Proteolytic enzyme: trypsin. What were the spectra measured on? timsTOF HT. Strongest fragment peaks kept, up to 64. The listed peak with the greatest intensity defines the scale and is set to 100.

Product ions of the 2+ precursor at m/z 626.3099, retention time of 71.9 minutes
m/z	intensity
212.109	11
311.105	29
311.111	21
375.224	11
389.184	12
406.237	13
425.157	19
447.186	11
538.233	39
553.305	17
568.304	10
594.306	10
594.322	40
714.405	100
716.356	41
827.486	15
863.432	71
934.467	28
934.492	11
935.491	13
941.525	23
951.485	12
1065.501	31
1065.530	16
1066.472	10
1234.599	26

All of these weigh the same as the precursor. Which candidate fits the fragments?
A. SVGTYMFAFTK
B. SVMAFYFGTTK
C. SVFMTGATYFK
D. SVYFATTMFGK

B, namely SVMAFYFGTTK. How many b and y ions match? 1 for A, 7 for B, 1 for C and 1 for D.

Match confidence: confident, 99%
Peak labels:
y4	406.237
y5 +F	553.305
y6 +Y	716.356
y7 +F	863.432
y8 +A	934.467
y9 +M	1065.501
b4	389.184
Likely co-fragmented peptide: M(+15.99)YNIPELDIK [z=2] - b2 311.105, y3 375.224, b4 538.233, y6 714.405, y7 827.486, y8 941.525